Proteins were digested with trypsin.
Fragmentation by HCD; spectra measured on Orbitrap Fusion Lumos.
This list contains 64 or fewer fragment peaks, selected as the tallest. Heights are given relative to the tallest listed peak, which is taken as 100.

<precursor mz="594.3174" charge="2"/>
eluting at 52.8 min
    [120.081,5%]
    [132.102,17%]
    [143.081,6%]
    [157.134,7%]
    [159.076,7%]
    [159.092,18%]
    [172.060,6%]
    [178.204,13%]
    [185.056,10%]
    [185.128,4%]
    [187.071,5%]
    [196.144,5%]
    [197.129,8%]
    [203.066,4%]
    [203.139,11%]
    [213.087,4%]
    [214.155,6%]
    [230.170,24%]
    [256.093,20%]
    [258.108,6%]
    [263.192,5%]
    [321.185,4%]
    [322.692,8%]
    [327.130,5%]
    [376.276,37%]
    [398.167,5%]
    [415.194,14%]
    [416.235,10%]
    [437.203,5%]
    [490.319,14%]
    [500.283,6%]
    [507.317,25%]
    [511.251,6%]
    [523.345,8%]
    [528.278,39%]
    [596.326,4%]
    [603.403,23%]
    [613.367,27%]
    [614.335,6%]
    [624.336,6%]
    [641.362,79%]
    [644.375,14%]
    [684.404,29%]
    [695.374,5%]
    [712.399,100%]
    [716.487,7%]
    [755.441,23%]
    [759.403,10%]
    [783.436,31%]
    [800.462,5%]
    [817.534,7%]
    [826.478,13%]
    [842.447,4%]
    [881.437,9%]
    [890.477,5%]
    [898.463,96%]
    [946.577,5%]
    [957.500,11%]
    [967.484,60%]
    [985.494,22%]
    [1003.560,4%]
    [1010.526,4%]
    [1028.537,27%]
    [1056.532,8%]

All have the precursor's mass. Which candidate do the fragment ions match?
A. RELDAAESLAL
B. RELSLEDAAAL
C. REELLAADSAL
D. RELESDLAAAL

REELLAADSAL, option C. Matched b and y fragment ions: 4 for A, 4 for B, 11 for C and 5 for D.

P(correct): 99%
Peaks accounted for:
132.102 y1 +L
203.139 y2 +A
415.194 b3 +REE
528.278 b4 +L
641.362 b5 +L
321.185 b5^2
712.399 b6 +A
783.436 b7 +A
898.463 b8 +D
985.494 b9 +S
1056.532 b10 +A
185.128 y2-H2O
398.167 b3-NH3
511.251 b4-NH3
624.336 b5-NH3
695.374 b6-NH3
881.437 b8-NH3
967.484 b9-H2O
500.283 a4
613.367 a5
684.404 a6
755.441 a7
957.500 a9
1028.537 a10
143.081 AA internal
159.076 SA internal
185.056 DS-H2O internal
187.071 AD internal
203.066 DS internal
258.108 AAD internal